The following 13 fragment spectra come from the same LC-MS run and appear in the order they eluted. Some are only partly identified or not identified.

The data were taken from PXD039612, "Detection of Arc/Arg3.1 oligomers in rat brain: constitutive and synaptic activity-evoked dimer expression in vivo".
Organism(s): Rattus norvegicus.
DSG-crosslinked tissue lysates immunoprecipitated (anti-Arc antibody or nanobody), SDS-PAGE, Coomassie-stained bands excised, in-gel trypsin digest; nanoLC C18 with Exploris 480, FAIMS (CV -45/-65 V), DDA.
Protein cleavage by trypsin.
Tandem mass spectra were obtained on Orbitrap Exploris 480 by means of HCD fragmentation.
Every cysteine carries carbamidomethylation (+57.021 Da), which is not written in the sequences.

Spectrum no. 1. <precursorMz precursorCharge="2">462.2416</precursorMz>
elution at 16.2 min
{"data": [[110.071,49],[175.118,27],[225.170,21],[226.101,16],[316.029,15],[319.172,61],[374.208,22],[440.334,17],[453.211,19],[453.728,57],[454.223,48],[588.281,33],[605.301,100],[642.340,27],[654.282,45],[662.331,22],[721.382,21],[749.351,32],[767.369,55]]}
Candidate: RLGYDGSR
Reliability: 0.80
Could also be: something unlisted (confidence 0.20)
Marked peaks: 175.118 -> y1, 319.172 -> y3, 453.728 -> parent-17^2, 588.281 -> b5-17, 605.301 -> b5, 654.282 -> y6, 662.331 -> b6, 749.351 -> b7, 767.369 -> y7

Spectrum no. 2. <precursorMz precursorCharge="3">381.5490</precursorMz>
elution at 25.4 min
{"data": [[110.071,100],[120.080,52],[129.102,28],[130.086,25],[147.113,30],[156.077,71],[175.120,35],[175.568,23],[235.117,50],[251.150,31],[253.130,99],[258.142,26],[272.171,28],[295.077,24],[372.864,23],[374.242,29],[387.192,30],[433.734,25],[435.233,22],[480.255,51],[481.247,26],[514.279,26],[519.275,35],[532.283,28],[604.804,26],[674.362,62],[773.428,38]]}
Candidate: none found

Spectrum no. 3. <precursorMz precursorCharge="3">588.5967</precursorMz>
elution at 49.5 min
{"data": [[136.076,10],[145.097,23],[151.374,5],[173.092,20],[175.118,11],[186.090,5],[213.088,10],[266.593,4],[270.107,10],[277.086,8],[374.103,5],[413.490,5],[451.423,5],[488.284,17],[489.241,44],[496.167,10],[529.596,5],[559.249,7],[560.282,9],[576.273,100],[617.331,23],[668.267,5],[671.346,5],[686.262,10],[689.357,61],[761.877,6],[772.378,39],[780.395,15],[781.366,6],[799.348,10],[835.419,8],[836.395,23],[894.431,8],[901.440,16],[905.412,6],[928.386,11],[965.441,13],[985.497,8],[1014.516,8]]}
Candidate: TAEDGPDLEM[Oxidation]LSGQER
Reliability: 0.99
Could also be: nothing close
Mass error: +0.2 ppm
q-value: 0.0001
Marked peaks: 145.097 -> a2, 173.092 -> b2, 175.118 -> y1, 213.088 -> int(PD), 270.107 -> int(DGP), 277.086 -> int(EM[Oxidation]), 489.241 -> y4, 559.249 -> y5-17, 576.273 -> y5, 671.346 -> y6-18, 686.262 -> b7, 689.357 -> y6, 799.348 -> b8, 836.395 -> y7, 901.440 -> y8-64, 928.386 -> b9, 965.441 -> y8, 1014.516 -> y9-64

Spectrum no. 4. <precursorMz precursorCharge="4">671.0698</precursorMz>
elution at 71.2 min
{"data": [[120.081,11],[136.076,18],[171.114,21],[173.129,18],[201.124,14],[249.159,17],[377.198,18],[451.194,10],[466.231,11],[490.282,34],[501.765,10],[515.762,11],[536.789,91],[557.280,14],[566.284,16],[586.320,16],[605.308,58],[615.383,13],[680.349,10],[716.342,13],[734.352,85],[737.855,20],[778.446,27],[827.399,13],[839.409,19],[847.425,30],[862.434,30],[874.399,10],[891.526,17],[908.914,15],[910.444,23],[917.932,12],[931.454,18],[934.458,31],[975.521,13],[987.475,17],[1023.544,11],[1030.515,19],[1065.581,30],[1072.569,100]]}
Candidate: KREDSVSEVTVEDSGESLEDLMAR
Reliability: 0.90
Could also be: nothing close
Mass error: +0.1 ppm
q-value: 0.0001
Marked peaks: 173.129 -> int(VT-28), 201.124 -> int(VT), 377.198 -> y3, 466.231 -> b8^2, 490.282 -> y4, 515.762 -> b9^2, 557.280 -> b10-18^2, 566.284 -> b10^2, 605.308 -> y5, 680.349 -> b12^2, 716.342 -> y6-18, 734.352 -> y6, 737.855 -> b13^2, 847.425 -> y7, 874.399 -> b16^2, 908.914 -> b17-18^2, 917.932 -> b17^2, 931.454 -> b8, 934.458 -> y8, 1030.515 -> b9

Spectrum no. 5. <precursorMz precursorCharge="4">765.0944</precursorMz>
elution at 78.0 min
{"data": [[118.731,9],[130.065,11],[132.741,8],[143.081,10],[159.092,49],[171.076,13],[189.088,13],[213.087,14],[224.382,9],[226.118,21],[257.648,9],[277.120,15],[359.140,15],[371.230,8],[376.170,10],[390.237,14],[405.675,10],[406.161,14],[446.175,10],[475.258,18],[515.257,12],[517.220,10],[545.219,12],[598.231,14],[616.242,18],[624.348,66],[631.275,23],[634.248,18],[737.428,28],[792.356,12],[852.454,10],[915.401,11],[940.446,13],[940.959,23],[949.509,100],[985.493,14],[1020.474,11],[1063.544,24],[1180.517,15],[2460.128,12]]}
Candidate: STSGPGM[Oxidation]PM[Oxidation]NWPQFEEWNPDLPHTAAK
Reliability: 0.90
Could also be: nothing close
Mass error: +1.7 ppm
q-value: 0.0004
Marked peaks: 143.081 -> int(AA), 159.092 -> immonium W, 171.076 -> b2-18, 189.088 -> b2, 213.087 -> int(PD), 226.118 -> int(PQ), 277.120 -> int(FE), 359.140 -> int(PM[Oxidation]N), 390.237 -> y4, 406.161 -> int(FEE), 475.258 -> y9^2, 545.219 -> int(PM[Oxidation]NW), 616.242 -> b7-18, 624.348 -> y6, 631.275 -> int(PQFEE), 634.248 -> b7, 737.428 -> y7, 852.454 -> y8, 940.446 -> y16^2, 949.509 -> y9, 1063.544 -> y10

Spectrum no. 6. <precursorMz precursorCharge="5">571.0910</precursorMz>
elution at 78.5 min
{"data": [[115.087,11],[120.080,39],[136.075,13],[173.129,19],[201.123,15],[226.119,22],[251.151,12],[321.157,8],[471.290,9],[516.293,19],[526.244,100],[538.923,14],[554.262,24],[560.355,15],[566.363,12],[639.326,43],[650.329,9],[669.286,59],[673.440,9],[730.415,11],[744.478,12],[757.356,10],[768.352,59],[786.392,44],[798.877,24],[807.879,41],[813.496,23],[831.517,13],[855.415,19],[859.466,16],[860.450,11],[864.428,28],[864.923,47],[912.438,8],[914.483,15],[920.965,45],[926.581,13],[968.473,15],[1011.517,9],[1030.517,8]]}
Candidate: KYHQFIVECHGNTLLPQFLGMYR
Reliability: 0.90
Could also be: nothing close
Mass error: +3.1 ppm
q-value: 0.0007
Marked peaks: 120.080 -> immonium F, 136.075 -> immonium Y, 226.119 -> int(PQ), 321.157 -> y2-17, 526.244 -> y4, 538.923 -> b13^3, 639.326 -> y5, 757.356 -> b12^2, 786.392 -> y6, 798.877 -> b13-18^2, 807.879 -> b13^2, 855.415 -> b14-18^2, 864.428 -> b14^2, 864.923 -> b14^2 isotope, 912.438 -> b15-17^2, 920.965 -> b15^2, 968.473 -> y16^2, 1011.517 -> y8
Likely interfering peptide: LHPVILASIVDSYER/3 at m/z 571.32, with 251.151 -> b2, 554.262 -> y4, 560.355 -> b5, 669.286 -> y5, 673.440 -> b6, 744.478 -> b7, 768.352 -> y6, 831.517 -> b8

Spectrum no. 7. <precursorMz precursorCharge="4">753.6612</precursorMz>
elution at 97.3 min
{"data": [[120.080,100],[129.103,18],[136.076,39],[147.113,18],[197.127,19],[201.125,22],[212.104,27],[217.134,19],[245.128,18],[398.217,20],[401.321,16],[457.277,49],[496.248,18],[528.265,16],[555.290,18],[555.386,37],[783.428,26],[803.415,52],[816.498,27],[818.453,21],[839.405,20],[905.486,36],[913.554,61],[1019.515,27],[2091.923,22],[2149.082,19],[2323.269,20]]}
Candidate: FPLVEQTFFPNHKPMLTAPNFPVVIK
Reliability: 0.60
Could also be: something unlisted (confidence 0.40)
Marked peaks: 120.080 -> immonium F, 129.103 -> y1-18, 147.113 -> y1, 197.127 -> int(PV), 212.104 -> int(PN), 217.134 -> a2, 245.128 -> b2, 457.277 -> b4, 555.290 -> int(PNFPV), 555.386 -> y5, 816.498 -> y7, 913.554 -> y8

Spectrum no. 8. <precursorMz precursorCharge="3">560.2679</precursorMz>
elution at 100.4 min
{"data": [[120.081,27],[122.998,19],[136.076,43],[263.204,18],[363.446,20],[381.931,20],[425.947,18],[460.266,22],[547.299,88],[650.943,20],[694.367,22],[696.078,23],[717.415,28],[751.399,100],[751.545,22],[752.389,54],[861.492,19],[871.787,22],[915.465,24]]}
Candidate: unknown

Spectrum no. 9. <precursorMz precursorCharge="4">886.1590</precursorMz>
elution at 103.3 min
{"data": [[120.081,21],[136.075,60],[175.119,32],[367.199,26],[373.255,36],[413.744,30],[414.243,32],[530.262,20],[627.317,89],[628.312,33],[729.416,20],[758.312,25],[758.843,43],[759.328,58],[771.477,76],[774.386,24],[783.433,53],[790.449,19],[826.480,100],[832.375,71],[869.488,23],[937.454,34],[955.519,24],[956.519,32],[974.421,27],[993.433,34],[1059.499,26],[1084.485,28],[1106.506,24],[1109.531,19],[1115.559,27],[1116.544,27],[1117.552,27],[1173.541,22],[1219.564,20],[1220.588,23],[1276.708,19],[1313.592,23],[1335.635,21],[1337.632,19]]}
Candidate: KDEDAENLGHFIM[Oxidation]FPANGNIDLM[Oxidation]YFPYYGK
Reliability: 0.90
Could also be: nothing close
Mass error: +1.8 ppm
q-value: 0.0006
Marked peaks: 120.081 -> immonium F, 136.075 -> immonium Y, 367.199 -> y3, 530.262 -> y4, 627.317 -> y5, 758.843 -> b13^2, 774.386 -> y6, 832.375 -> b14^2, 937.454 -> y7, 993.433 -> b18-17^2, 1084.485 -> y8, 1106.506 -> b20-18^2

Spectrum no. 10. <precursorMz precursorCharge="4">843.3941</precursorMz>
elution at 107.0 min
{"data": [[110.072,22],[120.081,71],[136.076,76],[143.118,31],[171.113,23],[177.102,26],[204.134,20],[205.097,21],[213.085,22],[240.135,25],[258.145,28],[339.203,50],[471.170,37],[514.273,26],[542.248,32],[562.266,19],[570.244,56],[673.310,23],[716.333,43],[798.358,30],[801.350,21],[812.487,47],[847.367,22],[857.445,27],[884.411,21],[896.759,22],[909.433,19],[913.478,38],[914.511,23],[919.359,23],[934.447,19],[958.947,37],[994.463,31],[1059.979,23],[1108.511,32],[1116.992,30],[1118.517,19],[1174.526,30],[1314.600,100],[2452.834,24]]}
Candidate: GLSVVPDEEVIDMYEGSHVPLEQMSDFYGK
Reliability: 0.90
Could also be: nothing close
Mass error: +1.5 ppm
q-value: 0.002
Marked peaks: 110.072 -> immonium H, 120.081 -> immonium F, 136.076 -> immonium Y, 143.118 -> a2, 171.113 -> b2, 204.134 -> y2, 240.135 -> b3-18, 258.145 -> b3, 339.203 -> b4-18, 471.170 -> int(PDEE), 514.273 -> y4, 570.244 -> int(PDEEV), 716.333 -> y6, 847.367 -> y7, 1116.992 -> y19^2, 1314.600 -> y11

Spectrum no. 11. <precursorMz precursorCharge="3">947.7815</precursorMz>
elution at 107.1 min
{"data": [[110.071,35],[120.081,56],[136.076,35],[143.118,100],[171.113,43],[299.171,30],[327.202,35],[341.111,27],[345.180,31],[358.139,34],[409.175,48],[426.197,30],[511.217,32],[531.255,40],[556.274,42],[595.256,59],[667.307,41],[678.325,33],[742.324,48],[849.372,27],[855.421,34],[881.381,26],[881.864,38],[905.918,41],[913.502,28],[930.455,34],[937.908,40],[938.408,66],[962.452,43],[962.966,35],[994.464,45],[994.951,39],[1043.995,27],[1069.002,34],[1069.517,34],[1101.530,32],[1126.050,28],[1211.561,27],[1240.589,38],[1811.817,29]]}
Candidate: GLQNDLNVILFSDHGM[Oxidation]TDIFWM[Oxidation]DK
Reliability: 0.90
Could also be: nothing close
Mass error: +2.7 ppm
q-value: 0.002
Marked peaks: 110.071 -> immonium H, 120.081 -> immonium F, 143.118 -> a2, 171.113 -> b2, 299.171 -> b3, 327.202 -> int(LNV), 345.180 -> y3-64, 358.139 -> int(QND), 409.175 -> y3, 511.217 -> b5-17, 531.255 -> y4-64, 595.256 -> y4, 678.325 -> y5-64, 742.324 -> y5, 849.372 -> y14-64^2, 855.421 -> y6, 881.381 -> y14^2, 937.908 -> y15^2, 938.408 -> y15^2 isotope, 962.452 -> y16-64^2, 994.464 -> y16^2, 1043.995 -> y17^2

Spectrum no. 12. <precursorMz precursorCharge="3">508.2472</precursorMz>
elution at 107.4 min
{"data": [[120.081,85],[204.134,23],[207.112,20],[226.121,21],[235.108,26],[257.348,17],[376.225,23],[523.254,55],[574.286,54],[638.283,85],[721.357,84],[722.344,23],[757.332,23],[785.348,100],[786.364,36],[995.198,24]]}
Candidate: GSVFSFLFDM[Oxidation]ATGK
Reliability: 0.90
Could also be: nothing close
Mass error: +1.6 ppm
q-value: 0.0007
Marked peaks: 120.081 -> immonium F, 204.134 -> y2, 207.112 -> int(FS-28), 226.121 -> b3-18, 235.108 -> int(FS), 376.225 -> y4, 523.254 -> y5, 574.286 -> y6-64, 638.283 -> y6, 721.357 -> y7-64, 785.348 -> y7

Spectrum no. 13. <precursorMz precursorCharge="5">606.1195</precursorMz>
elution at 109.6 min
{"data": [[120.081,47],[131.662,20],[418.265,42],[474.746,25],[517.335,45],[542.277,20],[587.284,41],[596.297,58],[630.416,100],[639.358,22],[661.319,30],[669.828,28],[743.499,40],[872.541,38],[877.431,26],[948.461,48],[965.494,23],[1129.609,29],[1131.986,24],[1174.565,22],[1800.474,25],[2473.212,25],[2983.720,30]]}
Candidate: QFAPIHAEAPEFIEMSVEQEILVTGIK
Reliability: 0.90
Could also be: nothing close
Mass error: +4.6 ppm
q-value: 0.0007
Marked peaks: 120.081 -> immonium F, 418.265 -> y4, 517.335 -> y5, 587.284 -> b11-18^2, 596.297 -> b11^2, 630.416 -> y6, 661.319 -> b12-17^2, 669.828 -> b12^2, 743.499 -> y7, 872.541 -> y8, 877.431 -> b8-17, 948.461 -> b9-17, 965.494 -> b9, 1174.565 -> b11-17